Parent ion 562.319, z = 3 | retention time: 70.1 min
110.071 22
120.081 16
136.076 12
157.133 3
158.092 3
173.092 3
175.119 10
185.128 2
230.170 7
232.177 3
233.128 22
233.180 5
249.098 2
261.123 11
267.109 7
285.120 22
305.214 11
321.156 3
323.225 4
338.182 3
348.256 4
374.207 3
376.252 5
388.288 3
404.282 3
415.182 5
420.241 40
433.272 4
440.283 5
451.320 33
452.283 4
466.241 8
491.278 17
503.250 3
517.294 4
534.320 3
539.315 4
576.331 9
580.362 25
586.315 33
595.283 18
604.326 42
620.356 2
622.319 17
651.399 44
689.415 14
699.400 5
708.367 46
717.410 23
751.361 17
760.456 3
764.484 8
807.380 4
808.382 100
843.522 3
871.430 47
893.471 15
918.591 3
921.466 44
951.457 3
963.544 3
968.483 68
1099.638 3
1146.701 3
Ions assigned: 451.320 = y1; 580.362 = y2; 651.399 = y3; 764.484 = y4; 376.252 = b1; 491.278 = b2; 622.319 = b3; 751.361 = b4; 808.382 = b5; 921.466 = b6; 348.256 = a1; 893.471 = a6; 305.214 = whole tag
Rank 1: [+304.2071]-ADMEGLIAEK[+304.2071]
P(correct): 99%
Could also be: nothing close
Molecular formula: C61[13C]14H127N13[15N]4O23S | Theoretical neutral mass: 1683.9363 Da | Bonds covered: 9 of 9 | From protein: Golgin subfamily A member 4 (Golga4, Q5U4E6) | Measured neutral mass: 1683.935 Da

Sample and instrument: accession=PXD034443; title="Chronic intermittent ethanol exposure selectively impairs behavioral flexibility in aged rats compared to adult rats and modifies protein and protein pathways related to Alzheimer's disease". Species of origin: Rattus norvegicus. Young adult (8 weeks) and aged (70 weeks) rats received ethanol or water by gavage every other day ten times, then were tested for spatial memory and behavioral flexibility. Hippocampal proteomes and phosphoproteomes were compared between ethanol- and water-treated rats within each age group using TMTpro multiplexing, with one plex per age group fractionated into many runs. Sample conditions: material: hippocampus; time: aged (70 weeks old at start); tmt mix: ethanol gavage and water gavage rats; fraction: 21. Digestion enzyme: trypsin. The data come from Q Exactive HF.